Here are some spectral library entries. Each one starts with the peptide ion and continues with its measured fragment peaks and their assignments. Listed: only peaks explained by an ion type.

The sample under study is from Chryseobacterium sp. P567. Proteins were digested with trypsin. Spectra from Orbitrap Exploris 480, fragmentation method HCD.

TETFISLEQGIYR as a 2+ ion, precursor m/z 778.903
'112.087': 1 R-17 immonium, '120.081': 10 F immonium, '136.076': 9 Y immonium, '158.092': 3 y1-17, '173.128': 2 int IS-28
'175.119': 17 y1, '201.124': 4 int IS, '203.103': 31 a2, '213.087': 5 b2-18, '221.128': 21 int TF-28
'231.098': 47 b2, '231.112': 3 int TF-18, '233.165': 6 int FI-28, '249.123': 16 int TF, '258.108': 2 int EQ
'261.160': 2 int FI, '299.171': 2 int QGI, '314.134': 34 b3-18, '321.156': 6 y2-17, '332.145': 22 b3
'338.183': 8 y2, '348.192': 2 int FIS, '360.155': 3 int ETF-18, '362.208': 2 int TFI, '371.193': 1 int LEQ
'378.164': 2 int ETF, '428.216': 2 int LEQG, '431.231': 2 y7-17(2+), '451.219': 2 a4, '461.203': 12 b4-18
'479.213': 4 b4, '491.259': 2 y4-17, '508.288': 10 y4, '619.318': 4 y5-17, '636.346': 19 y5
'747.377': 2 y6-18, '765.388': 22 y6, '878.472': 21 y7, '947.493': 4 y8-18, '948.478': 3 y8-17
'965.504': 100 y8, '1060.581': 2 y9-18, '1078.588': 48 y9, '1225.657': 22 y10, '1326.704': 19 y11
Confidence: confident, 99%

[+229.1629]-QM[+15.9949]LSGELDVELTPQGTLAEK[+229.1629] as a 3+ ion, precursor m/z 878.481
'230.170': 98 tag ion, '283.140': 8 int PQG, '358.229': 7 b1, '376.276': 62 y1, '384.188': 9 int TPQG
'505.265': 7 b2, '505.319': 29 y2, '536.813': 33 y8(2+), '576.355': 49 y3, '618.346': 14 b3
'689.436': 25 y4, '705.378': 21 b4, '762.398': 10 b5, '790.486': 11 y5, '827.444': 8 b6-64
'847.504': 45 y6, '891.442': 42 b6, '940.526': 6 b7-64, '975.565': 11 y7, '1004.524': 15 b7
'1054.604': 8 y8-18, '1055.550': 22 b8-64, '1072.618': 100 y8, '1119.553': 70 b8, '1154.618': 9 b9-64
'1173.662': 10 y9, '1218.622': 13 b9, '1283.660': 11 b10-64, '1347.663': 24 b10, '1396.748': 7 b11-64
'1497.792': 6 b12-64, '1561.792': 7 b12
Confidence: fairly confident, 90%

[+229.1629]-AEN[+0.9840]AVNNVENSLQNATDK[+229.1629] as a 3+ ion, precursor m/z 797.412
'173.128': 7 int SL-28, '186.123': 8 int VN-28, '201.123': 6 int SL, '214.118': 8 int VN, '226.082': 8 int EN-18
'229.093': 21 int NN, '229.116': 6 int VE, '230.170': 49 tag ion, '242.150': 5 int LQ, '243.109': 7 int QN
'244.093': 6 int EN, '301.207': 6 b1, '313.114': 16 int ENS-18, '314.146': 5 int QNA, '315.167': 4 int NSL
'328.160': 8 int VNN, '331.125': 7 int ENS, '343.161': 4 int NVE, '376.276': 96 y1, '430.250': 7 b2
'444.243': 6 y6-18(2+), '491.302': 38 y2, '545.277': 39 b3, '574.339': 4 y3-18, '592.350': 85 y3
'616.314': 84 b4, '645.374': 6 y4-18, '663.388': 54 y4, '687.390': 10 a5, '715.382': 100 b5
'759.417': 7 y5-18, '760.404': 15 y5-17, '777.428': 86 y5, '829.424': 63 b6, '887.477': 10 y6-18
'888.462': 32 y6-17, '905.487': 42 y6, '915.470': 10 a7, '926.440': 12 b7-17, '943.467': 85 b7
'1014.542': 8 a8, '1018.572': 14 y7, '1025.507': 7 b8-17, '1042.535': 44 b8, '1105.601': 9 y8
'1154.552': 4 b9-17, '1171.578': 31 b9, '1202.618': 6 y9-17, '1219.647': 11 y9, '1285.618': 8 b10
'1331.666': 6 y10-17, '1348.690': 9 y10, '1354.640': 7 b11-18, '1372.658': 6 b11
Confidence: confident, 99%

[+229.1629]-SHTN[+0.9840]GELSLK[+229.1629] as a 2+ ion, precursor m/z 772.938
'110.071': 15 H immonium, '230.170': 100 tag ion, '239.114': 4 int HT, '289.207': 9 a1, '317.202': 35 b1
'376.275': 52 y1, '426.266': 14 a2, '428.704': 3 b6(2+), '436.250': 5 b2-18, '454.260': 29 b2
'489.359': 24 y2, '519.756': 3 b8-18(2+), '527.314': 6 a3, '537.298': 2 b3-18, '555.308': 12 b3
'576.391': 33 y3, '605.834': 8 y9-18(2+), '614.839': 14 y9(2+), '652.324': 6 b4-18, '670.335': 91 b4
'689.475': 31 y4, '727.358': 4 b5, '763.932': 72 precursor-18(2+), '818.515': 6 y5, '828.405': 9 a6
'856.398': 34 b6, '857.530': 3 y6-18, '875.538': 88 y6, '941.488': 4 a7, '951.477': 2 b7-18
'969.481': 20 b7, '972.556': 3 y7-18, '973.533': 3 y7-17, '990.564': 30 y7, '1038.503': 14 b8-18
'1056.513': 16 b8, '1073.600': 5 y8-18, '1091.612': 40 y8, '1141.605': 6 a9, '1151.591': 9 b9-18
'1169.602': 12 b9, '1210.665': 2 y9-18, '1228.671': 19 y9
Confidence: confident, 99%